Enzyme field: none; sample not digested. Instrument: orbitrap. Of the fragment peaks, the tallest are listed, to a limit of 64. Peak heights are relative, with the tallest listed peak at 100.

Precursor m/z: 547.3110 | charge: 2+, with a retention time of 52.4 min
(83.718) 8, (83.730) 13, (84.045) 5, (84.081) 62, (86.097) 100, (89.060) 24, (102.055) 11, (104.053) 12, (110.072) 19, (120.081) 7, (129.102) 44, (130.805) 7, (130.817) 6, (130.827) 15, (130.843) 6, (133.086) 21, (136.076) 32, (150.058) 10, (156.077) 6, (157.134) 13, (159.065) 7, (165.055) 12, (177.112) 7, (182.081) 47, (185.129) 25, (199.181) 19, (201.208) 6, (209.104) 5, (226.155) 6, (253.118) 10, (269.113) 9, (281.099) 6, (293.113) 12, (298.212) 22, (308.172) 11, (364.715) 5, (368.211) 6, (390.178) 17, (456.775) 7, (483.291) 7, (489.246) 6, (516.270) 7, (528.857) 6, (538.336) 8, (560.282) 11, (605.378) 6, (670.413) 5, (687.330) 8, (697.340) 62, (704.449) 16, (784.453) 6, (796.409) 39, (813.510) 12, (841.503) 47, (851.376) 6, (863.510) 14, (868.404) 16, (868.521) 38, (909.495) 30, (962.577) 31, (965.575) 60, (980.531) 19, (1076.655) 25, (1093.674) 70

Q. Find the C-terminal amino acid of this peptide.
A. That is tyrosine (Y).

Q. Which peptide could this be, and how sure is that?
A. LAIVHAVHAY
Probability: 0.99

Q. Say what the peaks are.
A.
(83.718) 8 ?, (83.730) 13 ?, (84.045) 5 ?, (84.081) 62 ?, (86.097) 100 imm(L/I), (89.060) 24 ?, (102.055) 11 ?, (104.053) 12 ?, (110.072) 19 imm(H), (120.081) 7 ?, (129.102) 44 ?, (130.805) 7 ?, (130.817) 6 ?, (130.827) 15 ?, (130.843) 6 ?, (133.086) 21 ?, (136.076) 32 imm(Y), (150.058) 10 ?, (156.077) 6 ?, (157.134) 13 a2, (159.065) 7 ?, (165.055) 12 ?, (177.112) 7 ?, (182.081) 47 y1, (185.129) 25 b2, (199.181) 19 ?, (201.208) 6 ?, (209.104) 5 int(HA), (226.155) 6 ?, (253.118) 10 y2, (269.113) 9 ?, (281.099) 6 ?, (293.113) 12 ?, (298.212) 22 b3, (308.172) 11 int(VHA), (364.715) 5 ?, (368.211) 6 ?, (390.178) 17 y3, (456.775) 7 b9++, (483.291) 7 ?, (489.246) 6 y4, (516.270) 7 ?, (528.857) 6 ?, (538.336) 8 ?, (560.282) 11 y5, (605.378) 6 b6, (670.413) 5 ?, (687.330) 8 ?, (697.340) 62 y6, (704.449) 16 b7, (784.453) 6 ?, (796.409) 39 y7, (813.510) 12 a8, (841.503) 47 b8, (851.376) 6 ?, (863.510) 14 ?, (868.404) 16 ?, (868.521) 38 ?, (909.495) 30 y8, (962.577) 31 ?, (965.575) 60 ?, (980.531) 19 y9, (1076.655) 25 ?, (1093.674) 70 ?

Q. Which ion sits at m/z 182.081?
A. m/z 182.081 is identified as y1, representing the last residue (Y), charge 1+.

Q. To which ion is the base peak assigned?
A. m/z 86.097 corresponds to imm(L/I), i.e. the immonium ion of leucine or isoleucine.

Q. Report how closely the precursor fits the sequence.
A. Theory gives m/z 547.3113; the error is then -0.5 ppm.

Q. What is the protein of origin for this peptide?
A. C-X-C chemokine receptor type 5 (CXCR5, P32302), residues 149 to 158.